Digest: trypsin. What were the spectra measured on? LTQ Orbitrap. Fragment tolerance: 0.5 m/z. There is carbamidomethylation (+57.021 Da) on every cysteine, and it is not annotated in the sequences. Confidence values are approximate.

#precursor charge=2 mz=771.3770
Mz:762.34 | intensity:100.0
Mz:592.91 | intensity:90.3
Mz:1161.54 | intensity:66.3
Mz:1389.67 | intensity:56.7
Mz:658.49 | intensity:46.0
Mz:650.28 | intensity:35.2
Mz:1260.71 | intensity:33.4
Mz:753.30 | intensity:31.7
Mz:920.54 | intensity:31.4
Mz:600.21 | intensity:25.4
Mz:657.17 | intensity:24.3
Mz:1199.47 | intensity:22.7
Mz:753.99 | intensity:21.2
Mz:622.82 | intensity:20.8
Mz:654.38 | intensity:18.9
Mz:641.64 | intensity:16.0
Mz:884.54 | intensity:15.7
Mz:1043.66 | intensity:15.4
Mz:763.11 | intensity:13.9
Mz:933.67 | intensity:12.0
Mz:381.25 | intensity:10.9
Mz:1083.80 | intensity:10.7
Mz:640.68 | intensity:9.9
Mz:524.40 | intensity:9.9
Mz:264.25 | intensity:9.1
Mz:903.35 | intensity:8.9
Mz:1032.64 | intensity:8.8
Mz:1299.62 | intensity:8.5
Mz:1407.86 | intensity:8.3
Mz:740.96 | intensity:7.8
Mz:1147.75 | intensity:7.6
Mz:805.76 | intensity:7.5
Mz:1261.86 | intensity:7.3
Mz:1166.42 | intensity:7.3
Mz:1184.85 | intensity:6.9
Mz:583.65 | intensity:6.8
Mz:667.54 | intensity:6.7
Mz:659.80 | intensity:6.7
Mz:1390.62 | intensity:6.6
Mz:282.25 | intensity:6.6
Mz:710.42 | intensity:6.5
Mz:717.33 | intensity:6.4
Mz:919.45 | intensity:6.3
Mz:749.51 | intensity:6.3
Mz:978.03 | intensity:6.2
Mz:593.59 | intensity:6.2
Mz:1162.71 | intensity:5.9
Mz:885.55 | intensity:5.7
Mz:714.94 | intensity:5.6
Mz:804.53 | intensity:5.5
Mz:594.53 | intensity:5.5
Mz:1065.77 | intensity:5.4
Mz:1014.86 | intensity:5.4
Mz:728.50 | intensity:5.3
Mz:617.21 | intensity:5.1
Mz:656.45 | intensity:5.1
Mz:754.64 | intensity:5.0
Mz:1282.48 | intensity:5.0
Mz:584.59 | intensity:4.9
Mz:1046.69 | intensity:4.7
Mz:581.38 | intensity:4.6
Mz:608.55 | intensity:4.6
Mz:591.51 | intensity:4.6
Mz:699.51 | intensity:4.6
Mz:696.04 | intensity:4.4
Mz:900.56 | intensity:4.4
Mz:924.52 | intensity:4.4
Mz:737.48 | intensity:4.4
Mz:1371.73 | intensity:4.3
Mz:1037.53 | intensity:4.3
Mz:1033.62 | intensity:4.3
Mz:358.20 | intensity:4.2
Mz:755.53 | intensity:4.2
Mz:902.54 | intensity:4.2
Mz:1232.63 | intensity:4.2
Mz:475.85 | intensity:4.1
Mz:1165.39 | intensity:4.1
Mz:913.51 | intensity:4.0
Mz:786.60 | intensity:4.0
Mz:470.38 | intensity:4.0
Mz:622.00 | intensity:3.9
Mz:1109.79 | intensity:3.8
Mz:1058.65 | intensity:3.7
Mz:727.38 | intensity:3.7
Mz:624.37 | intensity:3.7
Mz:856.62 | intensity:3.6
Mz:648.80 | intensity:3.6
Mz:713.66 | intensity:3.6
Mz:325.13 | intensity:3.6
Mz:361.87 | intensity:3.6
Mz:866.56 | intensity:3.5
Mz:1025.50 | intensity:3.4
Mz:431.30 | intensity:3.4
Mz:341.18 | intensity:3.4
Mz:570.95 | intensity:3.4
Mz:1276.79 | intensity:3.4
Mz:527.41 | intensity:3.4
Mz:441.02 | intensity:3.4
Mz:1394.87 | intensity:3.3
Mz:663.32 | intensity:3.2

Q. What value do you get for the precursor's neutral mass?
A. That works out to 1540.739 Da: (m/z − 1.00728) × 2.

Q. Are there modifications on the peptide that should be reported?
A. Yes. Modification entry: a heavy SILAC label on R8 and a heavy SILAC label on K12.

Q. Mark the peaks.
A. 282.25 = y2, 381.25 = y3, 658.49 = y5, 920.54 = y7, 1083.80 = y8, 592.91 = y9^2, 1299.62 = y10, 650.28 = y10^2, 714.94 = y11^2, 358.20 = b3, 884.54 = b7, 1046.69 = b8, 1161.54 = b9, 1260.71 = b10, 1389.67 = b11, 264.25 = y2-H2O, 902.54 = y7-H2O, 1371.73 = b11-H2O, 431.30 = a4, 1232.63 = a10, 762.34 = precursor-H2O^2, 885.55 = b7 13C, 1162.71 = b9 13C, 1261.86 = b10 13C, 1390.62 = b11 13C

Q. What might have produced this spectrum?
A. LEDTYFDR(+6.02)DVEK(+6.02) - 99%

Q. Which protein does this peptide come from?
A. Hydroxymethylglutaryl-CoA synthase, cytoplasmic (Hmgcs1, Q8JZK9), residues 306 to 317.

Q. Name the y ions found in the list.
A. y2, y3, y5, y7, y8, y9, y10 and y11.